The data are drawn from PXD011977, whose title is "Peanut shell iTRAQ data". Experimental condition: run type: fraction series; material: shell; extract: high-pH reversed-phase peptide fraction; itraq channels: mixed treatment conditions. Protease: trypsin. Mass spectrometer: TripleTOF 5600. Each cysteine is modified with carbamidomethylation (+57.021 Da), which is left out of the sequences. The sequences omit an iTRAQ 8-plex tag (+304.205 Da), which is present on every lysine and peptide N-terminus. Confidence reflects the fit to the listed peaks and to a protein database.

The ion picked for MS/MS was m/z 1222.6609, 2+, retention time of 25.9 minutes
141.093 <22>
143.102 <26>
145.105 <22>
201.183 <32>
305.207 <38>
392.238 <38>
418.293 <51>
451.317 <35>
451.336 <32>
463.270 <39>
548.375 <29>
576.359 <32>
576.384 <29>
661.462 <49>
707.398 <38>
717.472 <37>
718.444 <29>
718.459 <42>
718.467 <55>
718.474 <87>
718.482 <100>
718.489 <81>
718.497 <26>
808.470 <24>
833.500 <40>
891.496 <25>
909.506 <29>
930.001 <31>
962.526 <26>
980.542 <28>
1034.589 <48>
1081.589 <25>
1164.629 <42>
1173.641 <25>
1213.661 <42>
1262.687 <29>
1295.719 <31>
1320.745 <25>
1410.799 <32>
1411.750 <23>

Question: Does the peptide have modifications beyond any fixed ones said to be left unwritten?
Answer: Yes, the following: deamidation on N14.

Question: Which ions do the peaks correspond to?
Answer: y1 = 451.317, y3 = 661.462, y4 = 718.474, y5 = 833.500, y7 = 1034.589, y9 = 1262.687, b1 = 392.238, b3 = 576.359, b4 = 707.398, b6 = 909.506, b7 = 980.542, b8 = 1081.589, b10 = 1295.719, b6-H2O = 891.496, b7-H2O = 962.526, b9-H2O = 1164.629, a3 = 548.375, prec-H2O++ = 1213.661

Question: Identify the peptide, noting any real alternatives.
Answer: SAIMTTATTLDNSN[+0.9840]GPIK - 0.98

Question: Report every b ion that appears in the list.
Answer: b1, b3, b4, b6, b7, b8 and b10.

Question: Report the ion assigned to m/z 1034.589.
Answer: mz=1034.589; ion=y7; description=the last 7 residues (NSNGPIK), charge 1+

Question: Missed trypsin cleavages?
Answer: Missed sites: 0.

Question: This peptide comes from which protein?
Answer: Subtilisin-like protease (Ahy_A04g017838, A0A445DC98), residues 609 to 626 (shared; other genes: 1).